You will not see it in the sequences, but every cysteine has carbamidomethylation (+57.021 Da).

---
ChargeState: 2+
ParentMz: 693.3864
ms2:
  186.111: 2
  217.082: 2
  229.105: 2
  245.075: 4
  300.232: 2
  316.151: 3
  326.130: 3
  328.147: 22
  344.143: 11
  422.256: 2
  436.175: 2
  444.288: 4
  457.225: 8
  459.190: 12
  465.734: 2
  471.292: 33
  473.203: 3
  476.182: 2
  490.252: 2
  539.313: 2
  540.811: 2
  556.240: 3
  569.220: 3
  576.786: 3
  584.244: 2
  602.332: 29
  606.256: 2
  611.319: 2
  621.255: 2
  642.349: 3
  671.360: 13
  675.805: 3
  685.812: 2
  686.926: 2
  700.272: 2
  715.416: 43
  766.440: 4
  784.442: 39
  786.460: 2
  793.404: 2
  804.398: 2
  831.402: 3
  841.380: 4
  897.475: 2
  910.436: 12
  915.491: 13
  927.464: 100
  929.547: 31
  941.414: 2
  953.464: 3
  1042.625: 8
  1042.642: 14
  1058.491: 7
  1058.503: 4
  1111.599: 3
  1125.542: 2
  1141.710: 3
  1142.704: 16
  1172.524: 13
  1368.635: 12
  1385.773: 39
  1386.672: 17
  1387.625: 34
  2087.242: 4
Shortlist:
#1 DEVLK[+86.0368]IMPVQK, 0.90
Mass error: -3.9 ppm
Bond coverage: 7 of 10
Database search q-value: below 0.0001
Protein's organism: Mus musculus
Precursor neutral mass: 1384.758 Da
Assignments: 217.082: a2+; 245.075: b2+; 316.151: a3+; 326.130: b3-H2O+; 344.143: b3+; 457.225: b4+; 471.292: y4+; 602.332: y5+; 671.360: b5+; 715.416: y6+; 766.440: b6-H2O+; 784.442: b6+; 897.475: b7-H2O+; 915.491: b7+; 929.547: y7+; 1042.625: y8+; 1111.599: b9+; 1141.710: y9+; 1385.773: precursor+

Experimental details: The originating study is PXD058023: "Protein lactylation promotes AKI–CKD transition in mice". Sample organism: Mus musculus. The protease here was trypsin. The spectra were recorded on timsTOF Pro. These are deconvoluted peaks, so an ion of higher charge, the precursor included, can appear at its 1+ m/z.